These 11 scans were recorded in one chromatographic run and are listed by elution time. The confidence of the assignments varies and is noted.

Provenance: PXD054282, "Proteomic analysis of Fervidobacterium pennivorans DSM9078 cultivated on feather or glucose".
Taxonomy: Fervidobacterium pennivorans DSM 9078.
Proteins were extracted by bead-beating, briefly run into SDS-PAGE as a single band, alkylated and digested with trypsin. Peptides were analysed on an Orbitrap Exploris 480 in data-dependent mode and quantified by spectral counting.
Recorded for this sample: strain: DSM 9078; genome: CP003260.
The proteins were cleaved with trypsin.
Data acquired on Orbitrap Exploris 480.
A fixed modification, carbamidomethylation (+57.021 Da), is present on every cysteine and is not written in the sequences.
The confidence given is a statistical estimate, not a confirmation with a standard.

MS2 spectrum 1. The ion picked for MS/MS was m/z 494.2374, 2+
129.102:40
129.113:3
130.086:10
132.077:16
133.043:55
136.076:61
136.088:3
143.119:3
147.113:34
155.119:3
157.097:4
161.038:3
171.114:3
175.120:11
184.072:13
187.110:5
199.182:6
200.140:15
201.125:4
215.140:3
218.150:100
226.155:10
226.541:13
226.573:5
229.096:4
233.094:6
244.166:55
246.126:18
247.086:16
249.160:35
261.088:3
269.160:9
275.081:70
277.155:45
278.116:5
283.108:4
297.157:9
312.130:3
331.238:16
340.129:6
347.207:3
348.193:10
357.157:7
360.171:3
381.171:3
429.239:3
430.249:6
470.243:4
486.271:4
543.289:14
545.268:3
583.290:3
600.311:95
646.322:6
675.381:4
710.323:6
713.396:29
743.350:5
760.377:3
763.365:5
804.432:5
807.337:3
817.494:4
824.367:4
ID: GGCIGGGGQPK
Confidence: 99%
Molecular formula: C39H66N14O14S; Monoisotopic mass: 986.4604 Da; Cleavage: one end was not made by the enzyme; Order not shown by the fragments: G1-C3, G7-Q9
What each peak is:
  129.102 y1-H2O
  130.086 y1-NH3
  133.043 immonium C(cam)
  147.113 y1
  226.155 y2-H2O
  244.166 y2
  247.086 a3
  275.081 b3
  486.271 y5
  543.289 y6
  583.290 y7-NH3
  600.311 y7
  713.396 y8

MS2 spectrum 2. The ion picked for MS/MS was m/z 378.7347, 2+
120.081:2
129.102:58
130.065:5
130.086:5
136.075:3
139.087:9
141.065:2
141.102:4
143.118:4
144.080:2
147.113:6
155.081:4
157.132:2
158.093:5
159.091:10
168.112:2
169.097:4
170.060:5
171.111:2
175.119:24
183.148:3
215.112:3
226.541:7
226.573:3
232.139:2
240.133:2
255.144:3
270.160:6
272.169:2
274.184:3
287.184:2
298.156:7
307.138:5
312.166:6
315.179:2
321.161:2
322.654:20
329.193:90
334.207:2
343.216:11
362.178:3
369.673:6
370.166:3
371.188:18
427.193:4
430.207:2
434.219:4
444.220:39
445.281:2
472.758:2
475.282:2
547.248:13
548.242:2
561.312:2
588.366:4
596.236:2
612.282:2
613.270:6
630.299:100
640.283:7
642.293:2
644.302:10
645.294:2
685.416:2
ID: APIKAEK
Confidence: 40%
Close rivals: something else, 60%
What each peak is:
  129.102 y1-H2O
  130.086 y1-NH3
  141.102 a2
  147.113 y1
  169.097 b2
  334.207 y6-H2O^2+
  343.216 y6^2+
  475.282 y4
  588.366 y5
  685.416 y6

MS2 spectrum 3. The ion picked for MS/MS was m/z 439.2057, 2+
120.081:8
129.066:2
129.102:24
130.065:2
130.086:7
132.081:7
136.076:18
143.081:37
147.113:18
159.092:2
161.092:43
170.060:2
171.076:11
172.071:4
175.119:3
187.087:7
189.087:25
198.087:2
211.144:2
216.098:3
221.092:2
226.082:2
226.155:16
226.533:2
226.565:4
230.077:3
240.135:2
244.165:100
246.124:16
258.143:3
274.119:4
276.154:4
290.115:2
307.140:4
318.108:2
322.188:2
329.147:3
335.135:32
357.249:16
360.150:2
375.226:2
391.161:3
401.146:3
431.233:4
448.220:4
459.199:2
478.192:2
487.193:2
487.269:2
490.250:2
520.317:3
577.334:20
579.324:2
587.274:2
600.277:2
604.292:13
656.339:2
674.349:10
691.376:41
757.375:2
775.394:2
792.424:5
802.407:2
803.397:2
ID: SWNDVEK
Confidence: 90%
Molecular formula: C38H56N10O14; Monoisotopic mass: 876.3977 Da; Cleavage: one end was not made by the enzyme; Order not shown by the fragments: S1-W2
What each peak is:
  129.102 y1-H2O
  130.086 y1-NH3
  147.113 y1
  159.092 immonium W
  246.124 a2
  258.143 y2-H2O
  274.119 b2
  276.154 y2
  375.226 y3
  490.250 y4
  587.274 y5-NH3
  604.292 y5

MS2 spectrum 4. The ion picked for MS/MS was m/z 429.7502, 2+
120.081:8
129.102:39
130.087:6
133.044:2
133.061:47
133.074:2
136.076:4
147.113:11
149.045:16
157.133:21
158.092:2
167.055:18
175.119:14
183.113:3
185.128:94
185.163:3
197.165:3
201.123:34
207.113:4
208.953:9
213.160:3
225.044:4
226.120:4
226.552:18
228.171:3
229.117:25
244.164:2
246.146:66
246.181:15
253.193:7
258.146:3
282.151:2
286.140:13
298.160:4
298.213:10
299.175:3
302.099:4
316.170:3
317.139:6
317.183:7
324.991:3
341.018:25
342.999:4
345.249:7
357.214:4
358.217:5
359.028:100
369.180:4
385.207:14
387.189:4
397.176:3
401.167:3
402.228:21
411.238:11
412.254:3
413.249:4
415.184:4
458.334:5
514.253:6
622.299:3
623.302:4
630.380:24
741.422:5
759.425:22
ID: VEGDIVVK
Confidence: 99%
Molecular formula: C38H67N9O13; Monoisotopic mass: 857.4858 Da; Cleavage: one end was not made by the enzyme; Order not shown by the fragments: none
What each peak is:
  129.102 y1-H2O
  130.087 y1-NH3
  147.113 y1
  201.123 a2
  228.171 y2-H2O
  229.117 b2
  246.181 y2
  258.146 a3
  286.140 b3
  302.099 int(EGD)
  345.249 y3
  385.207 int(GDIV)
  401.167 b4
  415.184 int(EGDI)
  458.334 y4
  514.253 b5
  630.380 y6
  759.425 y7

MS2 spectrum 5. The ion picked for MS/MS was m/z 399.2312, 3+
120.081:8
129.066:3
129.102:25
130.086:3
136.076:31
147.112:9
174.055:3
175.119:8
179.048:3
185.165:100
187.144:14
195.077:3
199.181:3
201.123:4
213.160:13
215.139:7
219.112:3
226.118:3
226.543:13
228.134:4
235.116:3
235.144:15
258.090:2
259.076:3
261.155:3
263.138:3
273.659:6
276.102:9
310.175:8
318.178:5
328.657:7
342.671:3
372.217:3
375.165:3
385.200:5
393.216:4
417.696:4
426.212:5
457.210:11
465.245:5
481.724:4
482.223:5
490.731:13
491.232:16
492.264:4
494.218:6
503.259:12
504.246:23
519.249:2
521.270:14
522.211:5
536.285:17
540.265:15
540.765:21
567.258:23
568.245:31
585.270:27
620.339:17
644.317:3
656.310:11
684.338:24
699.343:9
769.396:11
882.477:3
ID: VITLIHRQES
Confidence: 85%
Close rivals: something else, 15%
Molecular formula: C52H90N16O16; Monoisotopic mass: 1194.6721 Da; Cleavage: one end was not made by the enzyme; Order not shown by the fragments: V1-I2, R7-S10
What each peak is:
  185.165 a2
  213.160 b2
  328.657 y5^2+
  385.200 y6^2+
  492.264 y8^2+
  519.249 y4
  656.310 y5
  769.396 y6
  882.477 y7

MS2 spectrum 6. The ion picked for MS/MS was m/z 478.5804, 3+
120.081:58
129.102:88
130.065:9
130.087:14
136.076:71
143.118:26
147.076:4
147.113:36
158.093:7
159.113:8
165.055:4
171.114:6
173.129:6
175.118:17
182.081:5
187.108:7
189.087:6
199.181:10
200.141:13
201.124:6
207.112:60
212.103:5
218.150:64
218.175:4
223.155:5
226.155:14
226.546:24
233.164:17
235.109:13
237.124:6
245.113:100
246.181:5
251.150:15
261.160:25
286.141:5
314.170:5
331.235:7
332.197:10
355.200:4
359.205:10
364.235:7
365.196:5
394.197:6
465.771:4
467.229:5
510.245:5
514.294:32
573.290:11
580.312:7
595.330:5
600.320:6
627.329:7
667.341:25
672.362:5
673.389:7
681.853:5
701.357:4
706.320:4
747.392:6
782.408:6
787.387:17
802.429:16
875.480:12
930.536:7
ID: AYGDPKEVEQAVK
Confidence: 99%
Molecular formula: C63H100N16O22; Monoisotopic mass: 1432.7198 Da; Cleavage: one end was not made by the enzyme; Order not shown by the fragments: G3-D4, V8-Q10
What each peak is:
  129.102 y1-H2O
  130.087 y1-NH3
  136.076 immonium Y
  147.113 y1
  159.113 y3^2+
  207.112 a2
  235.109 b2
  246.181 y2
  355.200 int(PKE)
  465.771 y8^2+
  514.294 y9^2+
  600.320 y11^2+
  673.389 y6
  681.853 y12^2+
  802.429 y7
  930.536 y8

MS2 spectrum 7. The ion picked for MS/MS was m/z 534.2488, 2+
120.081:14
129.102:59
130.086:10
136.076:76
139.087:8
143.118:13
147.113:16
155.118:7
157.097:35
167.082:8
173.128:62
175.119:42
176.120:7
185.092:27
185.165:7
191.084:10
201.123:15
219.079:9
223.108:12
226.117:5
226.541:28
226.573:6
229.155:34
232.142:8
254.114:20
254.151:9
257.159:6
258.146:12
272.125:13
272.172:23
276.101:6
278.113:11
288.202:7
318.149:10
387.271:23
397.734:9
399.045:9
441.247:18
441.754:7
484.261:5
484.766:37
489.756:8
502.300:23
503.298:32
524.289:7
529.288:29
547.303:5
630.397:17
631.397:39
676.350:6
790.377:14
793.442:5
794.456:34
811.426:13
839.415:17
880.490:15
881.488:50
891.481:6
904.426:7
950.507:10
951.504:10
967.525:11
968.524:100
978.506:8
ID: YNNEW[Oxidation]LGR
Confidence: 40%
Close rivals: something else, 60%
What each peak is:
  136.076 immonium Y
  175.119 y1
  176.120 y1 isotope
  232.142 y2
  278.113 b2
  529.288 y4-H2O
  547.303 y4
  676.350 y5
  790.377 y6
  904.426 y7

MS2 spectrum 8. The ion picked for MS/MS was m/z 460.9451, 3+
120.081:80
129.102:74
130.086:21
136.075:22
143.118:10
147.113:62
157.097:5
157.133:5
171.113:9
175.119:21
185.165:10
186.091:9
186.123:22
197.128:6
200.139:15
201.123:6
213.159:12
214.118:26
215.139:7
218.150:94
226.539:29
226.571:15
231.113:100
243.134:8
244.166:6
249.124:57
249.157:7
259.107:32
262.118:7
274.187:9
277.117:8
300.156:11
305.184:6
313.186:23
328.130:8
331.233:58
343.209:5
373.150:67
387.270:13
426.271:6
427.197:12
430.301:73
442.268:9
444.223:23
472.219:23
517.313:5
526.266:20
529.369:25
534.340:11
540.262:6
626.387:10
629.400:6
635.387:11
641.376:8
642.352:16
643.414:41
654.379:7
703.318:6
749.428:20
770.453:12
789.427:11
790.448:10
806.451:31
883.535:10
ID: VGELVLKGEIPAR
Confidence: 85%
Close rivals: something else, 15%
Molecular formula: C62H109N17O18; Monoisotopic mass: 1379.8136 Da; Cleavage: one end was not made by the enzyme; Order not shown by the fragments: E3-V5, G8-I10, P11-A12
What each peak is:
  129.102 a2
  157.097 b2
  175.119 y1
  343.209 y3
  442.268 y8^2+
  641.376 y12^2+
  642.352 y6
  770.453 y7
  883.535 y8

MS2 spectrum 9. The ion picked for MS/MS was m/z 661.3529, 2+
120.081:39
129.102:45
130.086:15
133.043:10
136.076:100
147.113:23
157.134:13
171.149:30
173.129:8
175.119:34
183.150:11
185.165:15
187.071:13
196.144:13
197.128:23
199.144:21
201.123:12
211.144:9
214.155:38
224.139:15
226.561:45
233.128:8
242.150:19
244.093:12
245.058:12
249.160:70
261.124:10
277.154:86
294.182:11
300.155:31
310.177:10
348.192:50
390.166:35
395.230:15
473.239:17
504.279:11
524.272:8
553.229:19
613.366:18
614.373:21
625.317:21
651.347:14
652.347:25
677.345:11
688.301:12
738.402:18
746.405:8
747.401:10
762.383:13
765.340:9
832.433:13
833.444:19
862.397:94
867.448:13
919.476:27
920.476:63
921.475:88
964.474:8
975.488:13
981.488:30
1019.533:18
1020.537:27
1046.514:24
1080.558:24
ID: QLVNELTETFK
Confidence: 99%
Molecular formula: C59H96N14O20; Monoisotopic mass: 1320.6925 Da; Cleavage: one end was not made by the enzyme; Order not shown by the fragments: Q1-L2
What each peak is:
  120.081 immonium F
  129.102 y1-H2O
  130.086 y1-NH3
  147.113 y1
  214.155 a2
  224.139 b2-H2O
  242.150 b2
  277.154 y2-NH3
  294.182 y2
  395.230 y3
  524.272 y4
  625.317 y5
  652.347 precursor-H2O^2+
  738.402 y6
  867.448 y7
  964.474 y8-NH3
  981.488 y8
  1080.558 y9

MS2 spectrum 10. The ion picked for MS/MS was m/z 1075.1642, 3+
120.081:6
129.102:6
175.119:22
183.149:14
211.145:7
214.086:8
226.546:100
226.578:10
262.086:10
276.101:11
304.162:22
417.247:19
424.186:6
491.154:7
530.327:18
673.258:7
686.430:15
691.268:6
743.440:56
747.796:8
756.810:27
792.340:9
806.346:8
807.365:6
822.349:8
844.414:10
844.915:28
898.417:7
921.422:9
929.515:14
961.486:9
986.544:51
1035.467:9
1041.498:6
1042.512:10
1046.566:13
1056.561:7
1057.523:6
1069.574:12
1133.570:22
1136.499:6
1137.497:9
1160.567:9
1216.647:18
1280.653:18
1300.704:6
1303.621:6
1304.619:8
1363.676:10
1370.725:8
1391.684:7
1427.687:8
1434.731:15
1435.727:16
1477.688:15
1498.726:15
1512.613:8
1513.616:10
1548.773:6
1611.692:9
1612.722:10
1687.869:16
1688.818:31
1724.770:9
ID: TCNDTVSKETSSSDVIAMFMSWGGTLIER as its M+1 isotope
Confidence: 90%
Molecular formula: C135H216N36O49S3; Monoisotopic mass: 3221.4679 Da; Order not shown by the fragments: T1-C2, N3-D4, T5-V6, S7-T10, S11-D14, M18-T25
What each peak is:
  120.081 immonium F
  175.119 y1
  262.086 b2
  304.162 y2
  417.247 y3
  491.154 b4
  530.327 y4
  673.258 b6-H2O
  691.268 b6
  756.810 b14^2+
  806.346 b15^2+
  898.417 b17^2+
  1136.499 b10
  1137.497 b21-H2O^2+
  1427.687 y12
  1498.726 y13
  1512.613 b14
  1513.616 b14 isotope
  1611.692 b15
  1724.770 b16

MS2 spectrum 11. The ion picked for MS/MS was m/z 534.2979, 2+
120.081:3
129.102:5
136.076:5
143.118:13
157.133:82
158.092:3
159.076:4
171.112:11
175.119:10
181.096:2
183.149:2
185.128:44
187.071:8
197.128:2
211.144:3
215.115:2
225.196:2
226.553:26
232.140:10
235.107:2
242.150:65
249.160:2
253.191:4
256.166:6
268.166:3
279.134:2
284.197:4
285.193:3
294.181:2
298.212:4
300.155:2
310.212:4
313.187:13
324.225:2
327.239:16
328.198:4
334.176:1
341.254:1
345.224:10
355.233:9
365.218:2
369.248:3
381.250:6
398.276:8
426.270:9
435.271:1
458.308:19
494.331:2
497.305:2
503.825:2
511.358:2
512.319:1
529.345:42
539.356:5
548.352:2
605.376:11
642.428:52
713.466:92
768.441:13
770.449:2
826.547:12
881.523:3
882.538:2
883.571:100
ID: DALYGILFR
Confidence: 85%
Close rivals: something else, 15%
Molecular formula: C51H78N12O13; Monoisotopic mass: 1066.5811 Da; Cleavage: one end was not made by the enzyme; Order not shown by the fragments: D1-A2, L7-F8
What each peak is:
  120.081 immonium F
  136.076 immonium Y
  158.092 y1-NH3
  159.076 a2
  175.119 y1
  187.071 b2
  300.155 b3
  435.271 y3
  548.352 y4
  605.376 y5
  768.441 y6
  881.523 y7